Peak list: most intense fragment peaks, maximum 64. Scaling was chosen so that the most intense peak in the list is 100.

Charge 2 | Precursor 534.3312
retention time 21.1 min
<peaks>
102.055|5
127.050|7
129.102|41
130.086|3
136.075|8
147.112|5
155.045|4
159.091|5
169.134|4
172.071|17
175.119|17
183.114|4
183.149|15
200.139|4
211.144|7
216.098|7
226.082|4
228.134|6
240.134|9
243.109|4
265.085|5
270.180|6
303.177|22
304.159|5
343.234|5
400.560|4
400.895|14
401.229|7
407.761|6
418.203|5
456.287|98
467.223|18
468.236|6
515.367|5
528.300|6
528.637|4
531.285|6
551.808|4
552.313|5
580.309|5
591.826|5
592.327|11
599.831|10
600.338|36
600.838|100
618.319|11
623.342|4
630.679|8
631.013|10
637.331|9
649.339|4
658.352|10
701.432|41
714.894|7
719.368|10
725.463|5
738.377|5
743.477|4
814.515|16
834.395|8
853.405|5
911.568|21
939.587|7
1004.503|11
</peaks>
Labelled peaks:
175.12 → y1
515.37 → y4
701.43 → y6
814.52 → y7
407.76 → y7++
911.57 → y8
456.29 → y8++
129.10 → a2
102.06 → E immonium
Proposed peptides:
1) GVPLGEIKVR [confident, 99%]
Modifications: none
Monoisotopic mass: 1066.6499 Da
Mass error: -1.9 ppm
Matched intensity: 33%
Cleavages seen: 5 of 9
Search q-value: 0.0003
Taxon: Akkermansia muciniphila
Residues the ladder does not order: G1-V2, G5-E6, I7-V9
Further peaks fit a co-eluting peptide: INQKLGLDTSLDQR (3+), giving b2 228.13, y2 303.18, y3 418.20, y4 531.29, y5 618.32, y6 719.37, y7 834.40, y9 1004.50

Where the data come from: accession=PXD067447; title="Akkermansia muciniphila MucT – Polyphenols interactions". In terms of species, the sample is from Akkermansia muciniphila ATCC BAA-835. Sample conditions: strain: MucT (ATCC BAA-835); material: cells; medium: basal medium; treatment: vehicle control; time: 21 h. Enzymatic digestion was performed using trypsin. The spectra come from Orbitrap Exploris 480, and fragmentation was by HCD.